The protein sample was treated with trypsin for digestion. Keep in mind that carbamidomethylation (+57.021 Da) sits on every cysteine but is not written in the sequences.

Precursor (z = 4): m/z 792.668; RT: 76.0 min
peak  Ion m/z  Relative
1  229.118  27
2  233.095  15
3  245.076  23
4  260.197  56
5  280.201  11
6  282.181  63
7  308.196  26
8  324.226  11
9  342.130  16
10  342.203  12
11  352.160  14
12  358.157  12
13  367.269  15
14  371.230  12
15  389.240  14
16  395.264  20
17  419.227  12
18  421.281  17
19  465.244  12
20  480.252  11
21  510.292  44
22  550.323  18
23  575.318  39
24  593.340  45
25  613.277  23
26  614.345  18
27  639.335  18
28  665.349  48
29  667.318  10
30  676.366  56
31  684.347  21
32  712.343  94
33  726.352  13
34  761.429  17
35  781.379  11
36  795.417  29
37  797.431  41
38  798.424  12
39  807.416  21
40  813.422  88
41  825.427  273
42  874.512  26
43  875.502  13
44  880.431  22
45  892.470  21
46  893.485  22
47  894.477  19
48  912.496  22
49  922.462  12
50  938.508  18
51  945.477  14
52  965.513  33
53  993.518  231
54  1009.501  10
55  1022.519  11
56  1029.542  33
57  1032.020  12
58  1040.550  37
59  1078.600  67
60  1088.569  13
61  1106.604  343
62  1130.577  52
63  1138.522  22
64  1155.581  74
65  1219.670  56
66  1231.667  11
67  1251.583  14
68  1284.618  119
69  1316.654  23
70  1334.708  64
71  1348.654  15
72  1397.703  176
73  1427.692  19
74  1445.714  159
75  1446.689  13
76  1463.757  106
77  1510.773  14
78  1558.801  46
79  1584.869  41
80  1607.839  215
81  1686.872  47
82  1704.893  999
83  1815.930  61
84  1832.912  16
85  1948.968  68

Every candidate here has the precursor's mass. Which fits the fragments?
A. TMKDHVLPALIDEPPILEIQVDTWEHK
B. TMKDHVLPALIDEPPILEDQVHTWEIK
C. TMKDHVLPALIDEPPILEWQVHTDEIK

TMKDHVLPALIDEPPILEDQVHTWEIK, choice B.

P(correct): 99%
Fragment ions:
229.118  int ID
233.095  b2
245.076  int DE
260.197  y2
282.181  int LPA
308.196  int PPI
324.226  int PIL
342.130  int DEP
342.203  int LID
352.160  int DHV
371.230  y3-H2O
389.240  y3
395.264  int LPAL
421.281  int PPIL
465.244  int DHVL
510.292  int PALID
550.323  int PPILE
575.318  y4
613.277  b5
639.335  int PALIDE
665.349  int PPILED
676.366  y5
684.347  a6
712.343  b6
795.417  y6-H2O
797.431  a7
807.416  b7-H2O
813.422  y6
825.427  b7
894.477  y7-H2O
912.496  y7
993.518  b9
1022.519  y17-H2O²⁺
1040.550  y8
1078.600  a10
1106.604  b10
1155.581  y9
1219.670  b11
1284.618  y10
1334.708  b12
1397.703  y11
1445.714  b25-H2O²⁺
1463.757  b13
1510.773  y12
1607.839  y13
1686.872  y14-H2O
1704.893  y14
1815.930  y15-H2O
1948.968  y16